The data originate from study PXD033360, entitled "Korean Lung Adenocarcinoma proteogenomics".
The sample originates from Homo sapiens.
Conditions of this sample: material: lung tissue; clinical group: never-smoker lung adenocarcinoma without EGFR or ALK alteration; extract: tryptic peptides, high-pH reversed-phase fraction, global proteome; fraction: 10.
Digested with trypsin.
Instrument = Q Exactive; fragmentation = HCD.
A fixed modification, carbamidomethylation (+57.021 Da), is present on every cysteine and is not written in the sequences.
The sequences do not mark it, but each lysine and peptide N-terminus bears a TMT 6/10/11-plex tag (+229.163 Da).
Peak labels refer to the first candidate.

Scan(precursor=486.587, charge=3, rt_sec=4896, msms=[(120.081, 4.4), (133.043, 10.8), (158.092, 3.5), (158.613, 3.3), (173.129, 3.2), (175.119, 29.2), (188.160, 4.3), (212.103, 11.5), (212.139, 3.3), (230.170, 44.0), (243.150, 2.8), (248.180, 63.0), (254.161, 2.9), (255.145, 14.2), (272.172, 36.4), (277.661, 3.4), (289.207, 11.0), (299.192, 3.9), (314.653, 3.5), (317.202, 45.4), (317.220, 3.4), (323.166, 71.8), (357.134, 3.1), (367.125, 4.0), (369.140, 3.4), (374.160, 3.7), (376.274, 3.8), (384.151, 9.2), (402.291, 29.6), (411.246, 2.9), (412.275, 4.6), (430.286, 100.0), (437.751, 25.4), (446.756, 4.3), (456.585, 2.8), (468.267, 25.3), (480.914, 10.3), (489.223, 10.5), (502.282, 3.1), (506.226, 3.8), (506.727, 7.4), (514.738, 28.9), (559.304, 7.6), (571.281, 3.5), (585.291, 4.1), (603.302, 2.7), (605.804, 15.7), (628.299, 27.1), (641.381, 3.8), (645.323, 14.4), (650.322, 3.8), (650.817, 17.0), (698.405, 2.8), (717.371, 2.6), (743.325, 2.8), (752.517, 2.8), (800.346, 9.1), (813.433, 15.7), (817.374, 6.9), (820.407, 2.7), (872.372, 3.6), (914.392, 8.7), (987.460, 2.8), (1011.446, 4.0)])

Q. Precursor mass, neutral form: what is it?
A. M = (m/z − 1.00728) × 3 = 1456.739 Da.

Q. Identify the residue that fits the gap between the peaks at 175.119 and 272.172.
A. The gap equals 97.053 and corresponds to proline (P), which has a residue mass of 97.053.

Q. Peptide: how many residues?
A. Length: 11 residues.

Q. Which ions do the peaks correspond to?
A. 175.119 is y1 +R, 272.172 is y2 +P, 243.150 is y4^2 +GR, 645.323 is y5 +C, 323.166 is y5^2, 817.374 is y7 +GD, 514.738 is y9^2 +PN, 571.281 is y10^2 +L, 317.202 is b1 +S, 430.286 is b2 +L, 641.381 is b4 +PN, 698.405 is b5 +G, 813.433 is b6 +D, 158.092 is y1-17, 254.161 is y2-18, 255.145 is y2-17, 411.246 is y3-17, 468.267 is y4-17, 628.299 is y5-17, 314.653 is y5-17^2, 743.325 is y6-17, 800.346 is y7-17, 914.392 is y8-17, 1011.446 is y9-17, 506.226 is y9-17^2, 412.275 is b2-18, 289.207 is a1, 402.291 is a2, 480.914 is precursor-17^3, 212.103 is internal-PN, 374.160 is internal-CGR, 384.151 is internal-PNGD, 133.043 is imm C(cam), 230.170 is tag ion

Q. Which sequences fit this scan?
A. SLPNGDCGRPR (very strong, 99%)

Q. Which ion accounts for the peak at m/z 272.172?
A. m/z 272.172 is due to y2, that is, the last 2 residues (PR), charge 1+.

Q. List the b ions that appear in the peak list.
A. b1, b2, b4, b5 and b6.